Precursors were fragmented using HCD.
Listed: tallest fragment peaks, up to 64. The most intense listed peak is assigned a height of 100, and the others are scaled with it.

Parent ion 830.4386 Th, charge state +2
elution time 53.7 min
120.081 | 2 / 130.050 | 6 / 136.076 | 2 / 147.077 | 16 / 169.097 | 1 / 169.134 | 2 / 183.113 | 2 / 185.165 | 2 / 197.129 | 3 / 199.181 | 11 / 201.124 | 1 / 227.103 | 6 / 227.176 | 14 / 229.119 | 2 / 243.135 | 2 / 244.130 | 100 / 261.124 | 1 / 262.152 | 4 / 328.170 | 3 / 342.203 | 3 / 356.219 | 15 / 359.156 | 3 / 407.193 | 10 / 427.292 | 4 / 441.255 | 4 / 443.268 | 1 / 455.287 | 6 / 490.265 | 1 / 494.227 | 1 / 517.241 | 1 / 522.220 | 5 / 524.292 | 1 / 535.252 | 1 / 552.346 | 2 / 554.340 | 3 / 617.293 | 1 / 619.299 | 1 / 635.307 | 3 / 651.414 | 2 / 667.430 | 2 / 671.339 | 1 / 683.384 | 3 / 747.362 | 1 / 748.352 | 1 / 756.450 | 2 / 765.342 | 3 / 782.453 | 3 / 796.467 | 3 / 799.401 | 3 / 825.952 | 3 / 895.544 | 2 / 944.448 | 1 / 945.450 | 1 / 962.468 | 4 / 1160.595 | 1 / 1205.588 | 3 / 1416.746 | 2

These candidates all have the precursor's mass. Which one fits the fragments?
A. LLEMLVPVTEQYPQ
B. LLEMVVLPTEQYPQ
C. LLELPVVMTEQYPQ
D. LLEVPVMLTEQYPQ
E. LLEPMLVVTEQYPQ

The answer is D, LLEVPVMLTEQYPQ. The b and y ions that match come to 10 for A, 9 for B, 9 for C, 13 for D and 10 for E.

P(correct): 99%
Labelled peaks:
* 130.050 = y1-NH3
* 136.076 = immonium Y
* 147.077 = y1
* 169.134 = internal VP-CO
* 197.129 = internal VP
* 199.181 = a2
* 201.124 = internal EV-CO
* 227.103 = y2-NH3
* 227.176 = b2
* 229.119 = internal EV
* 243.135 = internal LE
* 244.130 = y2
* 261.124 = internal YP
* 328.170 = internal PVM
* 342.203 = internal LEV
* 356.219 = b3
* 359.156 = internal TEQ
* 407.193 = y3
* 427.292 = a4
* 441.255 = internal PVML
* 455.287 = b4
* 517.241 = y4-H2O
* 522.220 = internal TEQY
* 535.252 = y4
* 552.346 = b5
* 651.414 = b6
* 765.342 = y6
* 782.453 = b7
* 1205.588 = y10
* 1416.746 = b12